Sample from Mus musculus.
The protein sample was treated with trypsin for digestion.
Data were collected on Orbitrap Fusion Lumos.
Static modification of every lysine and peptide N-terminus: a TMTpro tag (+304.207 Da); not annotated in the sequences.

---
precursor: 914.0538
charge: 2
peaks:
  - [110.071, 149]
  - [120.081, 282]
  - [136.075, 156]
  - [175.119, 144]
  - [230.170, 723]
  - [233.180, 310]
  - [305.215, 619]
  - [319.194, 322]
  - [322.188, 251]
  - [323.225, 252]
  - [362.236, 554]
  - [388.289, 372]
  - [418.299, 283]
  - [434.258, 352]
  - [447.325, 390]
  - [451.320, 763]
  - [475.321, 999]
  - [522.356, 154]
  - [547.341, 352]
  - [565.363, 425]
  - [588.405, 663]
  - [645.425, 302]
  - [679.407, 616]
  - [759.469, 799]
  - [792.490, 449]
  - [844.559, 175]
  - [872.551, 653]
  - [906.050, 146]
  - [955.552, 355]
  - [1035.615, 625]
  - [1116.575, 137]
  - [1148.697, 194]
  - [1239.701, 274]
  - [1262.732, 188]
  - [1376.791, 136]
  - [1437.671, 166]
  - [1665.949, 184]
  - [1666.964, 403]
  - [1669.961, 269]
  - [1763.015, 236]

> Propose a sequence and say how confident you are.
* GLIGNLYLNNK (99%)

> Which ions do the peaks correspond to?
y1 = 451.320 | y2 = 565.363 | y3 = 679.407 | y4 = 792.490 | y5 = 955.552 | y8 = 1239.701 | b1 = 362.236 | b2 = 475.321 | b3 = 588.405 | b4 = 645.425 | b5 = 759.469 | b6 = 872.551 | b7 = 1035.615 | b8 = 1148.697 | b9 = 1262.732 | b10 = 1376.791 | a2 = 447.325 | a6 = 844.559 | immonium Y = 136.075 | cleaved tag = 305.215